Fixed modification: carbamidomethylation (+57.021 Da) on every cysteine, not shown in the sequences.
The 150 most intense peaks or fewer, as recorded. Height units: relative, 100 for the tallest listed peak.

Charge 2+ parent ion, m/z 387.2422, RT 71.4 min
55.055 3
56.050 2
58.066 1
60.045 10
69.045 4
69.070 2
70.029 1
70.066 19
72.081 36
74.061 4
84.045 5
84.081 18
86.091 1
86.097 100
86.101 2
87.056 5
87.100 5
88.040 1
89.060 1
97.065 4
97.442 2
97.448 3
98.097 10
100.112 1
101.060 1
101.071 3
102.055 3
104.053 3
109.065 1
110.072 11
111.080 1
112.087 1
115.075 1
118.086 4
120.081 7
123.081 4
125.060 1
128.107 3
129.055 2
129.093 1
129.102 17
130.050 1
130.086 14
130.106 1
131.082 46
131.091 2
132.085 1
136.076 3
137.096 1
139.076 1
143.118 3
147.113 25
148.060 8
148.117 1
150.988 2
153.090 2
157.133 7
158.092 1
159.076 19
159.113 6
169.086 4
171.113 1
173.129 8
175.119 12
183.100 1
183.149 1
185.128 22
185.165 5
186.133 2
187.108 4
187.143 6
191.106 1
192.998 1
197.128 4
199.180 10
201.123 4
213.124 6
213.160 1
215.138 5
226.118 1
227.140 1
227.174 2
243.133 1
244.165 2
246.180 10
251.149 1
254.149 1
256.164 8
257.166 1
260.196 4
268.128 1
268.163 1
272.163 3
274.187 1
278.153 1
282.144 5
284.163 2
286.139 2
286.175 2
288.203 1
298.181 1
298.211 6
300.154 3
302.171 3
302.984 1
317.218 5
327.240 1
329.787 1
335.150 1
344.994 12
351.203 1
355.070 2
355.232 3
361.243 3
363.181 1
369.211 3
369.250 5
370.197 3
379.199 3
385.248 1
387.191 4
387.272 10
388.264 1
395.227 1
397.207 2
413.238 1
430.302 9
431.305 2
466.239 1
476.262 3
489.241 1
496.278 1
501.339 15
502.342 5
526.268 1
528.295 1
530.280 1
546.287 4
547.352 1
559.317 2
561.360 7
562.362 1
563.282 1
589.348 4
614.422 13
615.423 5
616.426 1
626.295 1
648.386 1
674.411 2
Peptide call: (+26.02)-VSSLTLK - 0.40
Ions assigned: imm. L/I = 86.097; imm. V = 72.081; y_1 = 147.113; a_2 = 185.128; imm. K-NH3 = 84.081; y_1-H2O = 129.102; y_1-NH3 = 130.086; imm. S = 60.045; a_1 = 98.097; y_5 = 561.360; b_2 = 213.124; imm. L/I isotope = 87.100; b_3-H2O = 282.144; y_2 = 260.196; imm. T = 74.061; y_3 = 361.243; a_3 = 272.163; int. SLT = 302.171; b_3 = 300.154; y_1-NH3 isotope = 131.091; a_2 isotope = 186.133; b_4 = 413.238; b_4-H2O = 395.227; b_5-H2O = 496.278; y_6 = 648.386; y_1-H2O isotope = 130.106; y_5 isotope = 562.362; y_1 isotope = 148.117

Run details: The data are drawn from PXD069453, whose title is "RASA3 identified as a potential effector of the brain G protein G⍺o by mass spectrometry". The sample analysed here came from Mus musculus. Sample conditions: material: whole brain lysate immunoprecipitate; treatment: anti-Gαo IP, GDP; dose: 100 µM nucleotide; extract: gel plug in-gel tryptic digest. Proteins were digested with trypsin. Which instrument and fragmentation? Q Exactive Plus and HCD.